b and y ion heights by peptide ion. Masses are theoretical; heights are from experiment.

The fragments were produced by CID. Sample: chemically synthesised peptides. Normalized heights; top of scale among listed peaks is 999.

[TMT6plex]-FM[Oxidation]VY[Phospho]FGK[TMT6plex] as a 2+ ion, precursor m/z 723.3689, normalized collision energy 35
[376.276, 310] y1
[377.239, 999] b1
[433.297, 250] y2
[461.735, 70] y5++
[524.274, 450] b2
[580.366, 350] y3
[623.342, 170] b3
[823.395, 509] y4
[866.372, 150] b4
[922.464, 689] y5
[1013.440, 100] b5
[1069.499, 400] y6
[1070.462, 400] b6

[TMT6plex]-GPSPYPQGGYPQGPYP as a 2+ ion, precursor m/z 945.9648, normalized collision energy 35
[376.187, 20] y3
[433.208, 50] y4
[471.276, 50] b3
[561.267, 10] y5
[658.320, 569] y6
[731.393, 210] b5
[821.383, 40] y7
[828.445, 20] b6
[878.404, 30] y8
[935.426, 20] y9
[956.504, 50] b7
[1013.525, 20] b8
[1070.547, 50] b9
[1160.537, 120] y11
[1233.610, 999] b10
[1330.663, 20] b11
[1420.653, 20] y13
[1458.721, 150] b12
[1515.743, 70] b13

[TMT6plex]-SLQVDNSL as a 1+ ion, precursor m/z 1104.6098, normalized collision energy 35
[317.202, 20] b1
[430.286, 90] b2
[558.345, 350] b3
[657.413, 250] b4
[675.331, 10] y6
[772.440, 999] b5
[788.415, 10] y7
[886.483, 320] b6
[973.515, 340] b7

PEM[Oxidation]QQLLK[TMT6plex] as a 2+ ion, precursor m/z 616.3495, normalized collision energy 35
[227.103, 80] b2
[365.755, 40] y4++
[374.138, 320] b3
[376.276, 929] y1
[489.360, 999] y2
[502.197, 170] b4
[503.302, 310] y6++
[567.823, 50] y7++
[630.255, 190] b5
[730.502, 300] y4
[743.339, 300] b6
[856.423, 260] b7
[858.561, 280] y5
[1005.596, 50] y6
[1134.639, 10] y7

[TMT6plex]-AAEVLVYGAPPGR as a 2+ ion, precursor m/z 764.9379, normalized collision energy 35
[301.207, 300] b1
[329.193, 40] y3
[359.188, 50] y7++
[372.244, 230] b2
[408.722, 370] y8++
[426.246, 689] y4
[497.283, 130] y5
[501.287, 859] b3
[554.305, 440] y6
[600.355, 799] b4
[614.838, 30] y12++
[713.440, 959] b5
[717.368, 899] y7
[812.508, 999] b6
[816.436, 559] y8
[929.520, 629] y9
[975.571, 430] b7
[1028.589, 629] y10
[1032.593, 539] b8
[1103.630, 719] b9
[1157.631, 240] y11
[1200.683, 20] b10
[1228.668, 370] y12
[1354.757, 90] b12

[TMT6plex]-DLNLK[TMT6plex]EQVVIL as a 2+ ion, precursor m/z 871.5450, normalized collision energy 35
[345.197, 30] b1
[521.837, 30] b5++
[572.324, 30] b3
[586.358, 80] b6++
[650.387, 250] b7++
[685.408, 10] b4
[699.922, 430] b8++
[700.424, 200] y6
[749.456, 999] b9++
[805.998, 360] b10++
[1042.666, 10] b5
[1057.682, 20] y7
[1170.766, 10] y8
[1171.709, 20] b6
[1397.893, 10] y10
[1398.836, 20] b8

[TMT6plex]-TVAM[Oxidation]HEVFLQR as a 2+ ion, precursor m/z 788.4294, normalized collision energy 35
[430.286, 500] b2
[501.323, 500] b3
[662.398, 999] y5
[928.500, 500] y7

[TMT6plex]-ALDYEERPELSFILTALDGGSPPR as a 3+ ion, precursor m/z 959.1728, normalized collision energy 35
[301.207, 18] b1
[343.167, 73] y7++
[369.224, 54] y3
[399.709, 18] y8++
[414.291, 73] b2
[435.227, 18] y9++
[456.257, 54] y4
[513.278, 36] y5
[529.318, 327] b3
[542.293, 18] y11++
[553.788, 91] b7++
[570.299, 763] y6
[598.835, 36] y12++
[602.314, 73] b8++
[666.835, 182] b9++
[672.370, 54] y13++
[685.326, 164] y7
[692.382, 73] b4
[715.886, 73] y14++
[723.377, 109] b10++
[766.893, 91] b11++
[772.428, 54] y15++
[798.410, 91] y8
[821.424, 454] b5
[836.949, 164] y16++
[840.428, 200] b12++
[869.448, 291] y9
[885.475, 73] y17++
[896.970, 345] b13++
[950.467, 236] b6
[963.526, 36] y18++
[970.495, 109] y10
[1004.035, 127] b15++
[1028.047, 654] y19++
[1039.554, 236] b16++
[1083.579, 145] y11
[1092.568, 73] y20++
[1096.096, 73] b17++
[1106.568, 54] b7
[1153.609, 999] b18++
[1174.100, 672] y21++
[1182.120, 54] b19++
[1196.663, 109] y12
[1203.621, 54] b8
[1210.631, 127] b20++
[1231.614, 145] y22++
[1254.147, 164] b21++
[1288.156, 182] y23++
[1302.673, 36] b22++
[1332.663, 54] b9
[1343.732, 54] y13
[1351.200, 182] b23++
[1430.764, 36] y14
[1445.747, 18] b10
[1543.848, 91] y15
[1769.943, 54] y17
[1792.932, 18] b13

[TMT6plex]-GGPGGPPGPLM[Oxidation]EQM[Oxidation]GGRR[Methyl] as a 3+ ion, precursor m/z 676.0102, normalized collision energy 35
[189.135, 30] y1
[230.143, 230] y4++
[287.192, 110] b1
[344.213, 100] b2
[345.236, 80] y2
[367.690, 180] y6++
[402.257, 20] y3
[432.211, 60] y7++
[441.266, 70] b3
[459.279, 40] y4
[498.287, 60] b4
[505.729, 80] y8++
[555.309, 999] b5
[562.271, 130] y9++
[606.314, 100] y5
[610.797, 170] y10++
[639.308, 70] y11++
[652.362, 210] b6
[687.834, 50] y12++
[734.373, 130] y6
[736.361, 210] y13++
[749.414, 50] b7
[793.382, 50] y15++
[806.436, 470] b8
[841.909, 280] y16++
[863.415, 70] y7
[870.419, 150] y17++
[903.489, 609] b9
[919.448, 480] b17++
[1010.451, 50] y8
[1016.573, 110] b10
[1123.535, 30] y9
[1163.608, 90] b11
[1220.587, 10] y10
[1292.651, 90] b12
[1374.662, 10] y12
[1420.709, 20] b13
[1585.757, 10] y15

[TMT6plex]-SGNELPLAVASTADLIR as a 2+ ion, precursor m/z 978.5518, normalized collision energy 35
[317.202, 20] b1
[374.224, 20] b2
[401.287, 200] y3
[488.267, 120] b3
[516.314, 20] y4
[587.351, 20] y5
[617.309, 619] b4
[688.399, 30] y6
[730.393, 599] b5
[775.431, 90] y7
[827.446, 50] b6
[846.468, 190] y8
[940.530, 160] b7
[945.536, 170] y9
[1011.567, 170] b8
[1016.573, 110] y10
[1110.636, 180] b9
[1129.658, 40] y11
[1181.673, 100] b10
[1226.710, 999] y12
[1268.705, 30] b11
[1339.794, 290] y13
[1369.752, 10] b12
[1440.790, 20] b13
[1468.837, 50] y14
[1555.817, 240] b14
[1582.880, 30] y15
[1639.901, 70] y16
[1668.901, 40] b15
[1781.985, 90] b16

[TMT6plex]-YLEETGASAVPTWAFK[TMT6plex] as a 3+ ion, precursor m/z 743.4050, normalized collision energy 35
[376.276, 120] y1
[489.784, 390] y6++
[523.344, 310] y2
[539.318, 50] y7++
[574.837, 20] y8++
[594.381, 240] y3
[618.353, 20] y9++
[635.360, 10] b3
[653.871, 50] y10++
[764.403, 30] b4
[780.461, 70] y4
[865.450, 20] b5
[881.508, 20] y5
[918.491, 10] y15++
[922.472, 20] b6
[978.561, 999] y6
[993.509, 50] b7
[1077.629, 50] y7
[1080.541, 10] b8
[1151.578, 80] b9
[1250.647, 330] b10

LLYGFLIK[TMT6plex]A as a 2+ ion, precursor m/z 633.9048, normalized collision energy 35
[227.175, 20] b2
[390.239, 20] b3
[447.260, 440] b4
[520.821, 160] y7++
[560.397, 300] y3
[577.363, 40] y8++
[589.381, 999] b8++
[594.329, 140] b5
[673.481, 190] y4
[707.413, 220] b6
[820.497, 280] b7
[877.571, 80] y6
[1040.634, 40] y7

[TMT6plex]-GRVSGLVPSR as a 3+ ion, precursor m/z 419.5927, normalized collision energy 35
[131.579, 30] y2++
[175.119, 350] y1
[180.106, 80] y3++
[222.150, 240] b2++
[229.640, 70] y4++
[262.151, 40] y2
[271.684, 30] b3++
[286.182, 20] y5++
[287.192, 30] b1
[314.692, 10] y6++
[315.200, 70] b4++
[343.711, 130] b5++
[359.204, 929] y3
[400.253, 300] b6++
[407.743, 170] y8++
[443.293, 10] b2
[449.787, 999] b7++
[458.272, 330] y4
[485.793, 10] y9++
[498.314, 210] b8++
[541.830, 689] b9++
[542.361, 629] b3
[571.356, 110] y5
[628.378, 150] y6
[629.393, 60] b4
[715.410, 90] y7
[799.499, 90] b6
[814.478, 50] y8
[898.567, 80] b7

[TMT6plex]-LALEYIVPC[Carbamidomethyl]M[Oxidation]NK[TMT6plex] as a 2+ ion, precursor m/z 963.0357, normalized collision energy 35
[343.254, 40] b1
[376.276, 110] y1
[414.291, 80] b2
[490.319, 50] y2
[527.375, 90] b3
[637.354, 10] y3
[656.418, 240] b4
[791.912, 40] y11++
[797.385, 10] y4
[819.481, 280] b5
[894.438, 979] y5
[932.565, 589] b6
[993.506, 230] y6
[1031.634, 999] b7
[1106.590, 110] y7
[1269.653, 130] y8
[1398.696, 70] y9
[1511.780, 40] y10
[1549.796, 10] b11
[1582.817, 40] y11